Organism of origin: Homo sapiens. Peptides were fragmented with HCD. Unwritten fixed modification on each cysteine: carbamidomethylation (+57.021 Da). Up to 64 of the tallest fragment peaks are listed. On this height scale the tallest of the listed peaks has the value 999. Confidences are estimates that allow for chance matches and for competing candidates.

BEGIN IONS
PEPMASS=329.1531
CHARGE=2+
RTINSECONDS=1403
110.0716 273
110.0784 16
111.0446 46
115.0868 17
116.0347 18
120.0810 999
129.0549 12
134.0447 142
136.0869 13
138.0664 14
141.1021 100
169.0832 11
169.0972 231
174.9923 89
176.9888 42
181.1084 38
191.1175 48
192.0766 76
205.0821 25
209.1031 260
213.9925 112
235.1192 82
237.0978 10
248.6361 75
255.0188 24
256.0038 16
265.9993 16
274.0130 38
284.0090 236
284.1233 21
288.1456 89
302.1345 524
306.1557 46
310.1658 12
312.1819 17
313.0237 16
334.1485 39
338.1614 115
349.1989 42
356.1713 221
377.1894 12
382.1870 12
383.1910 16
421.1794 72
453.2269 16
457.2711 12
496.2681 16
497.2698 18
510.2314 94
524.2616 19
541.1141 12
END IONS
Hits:
1) FAHPAD (leaning, 70%)
Measured neutral mass: 656.292 Da
Ions assigned:
H immonium: 110.0716
y1-H2O: 116.0347
F immonium: 120.0810
y1: 134.0447
internal PA-CO: 141.1021
internal PA: 169.0972
internal AH-CO: 181.1084
a2: 191.1175
y2: 205.0821
internal AH: 209.1031
internal HP: 235.1192
y3-H2O: 284.1233
y3: 302.1345
internal AHP: 306.1557
b3-H2O: 338.1614
b3: 356.1713
y4-H2O: 421.1794
b4: 453.2269
a5: 496.2681
y5: 510.2314
b5: 524.2616